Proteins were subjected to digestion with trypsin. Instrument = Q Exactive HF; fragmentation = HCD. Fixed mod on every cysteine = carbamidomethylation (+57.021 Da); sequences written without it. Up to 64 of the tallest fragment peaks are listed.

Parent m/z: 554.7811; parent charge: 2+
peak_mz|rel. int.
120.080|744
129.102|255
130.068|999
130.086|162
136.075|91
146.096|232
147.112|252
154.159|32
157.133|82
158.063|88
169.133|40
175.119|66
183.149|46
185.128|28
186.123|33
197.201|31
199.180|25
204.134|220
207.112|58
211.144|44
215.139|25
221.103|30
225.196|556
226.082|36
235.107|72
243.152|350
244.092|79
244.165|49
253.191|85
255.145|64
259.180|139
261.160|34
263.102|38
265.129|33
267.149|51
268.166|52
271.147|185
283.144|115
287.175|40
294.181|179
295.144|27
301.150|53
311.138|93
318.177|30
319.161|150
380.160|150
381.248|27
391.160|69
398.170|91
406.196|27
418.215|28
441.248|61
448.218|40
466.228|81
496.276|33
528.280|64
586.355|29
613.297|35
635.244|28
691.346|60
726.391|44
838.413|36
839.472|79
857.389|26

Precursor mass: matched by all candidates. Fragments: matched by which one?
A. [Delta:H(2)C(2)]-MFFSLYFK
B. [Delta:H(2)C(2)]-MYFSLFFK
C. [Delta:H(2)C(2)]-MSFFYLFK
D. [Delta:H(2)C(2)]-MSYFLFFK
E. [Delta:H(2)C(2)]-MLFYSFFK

[Delta:H(2)C(2)]-MLFYSFFK, listed as E.

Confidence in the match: good
Assignments:
mz,ion
147.112,y1
294.181,y2
441.248,y3
528.280,y4
691.346,y5
838.413,y6
158.063,b1
271.147,b2
418.215,b3
129.102,y1-H2O
130.086,y1-NH3
130.068,a1
243.152,a2
207.112,int SF-CO
235.107,int SF
261.160,int LF
267.149,int FF-CO
283.144,int FY-CO
295.144,int FF
311.138,int FY
380.160,int FYS-H2O
398.170,int FYS
120.080,imm(F)
136.075,imm(Y)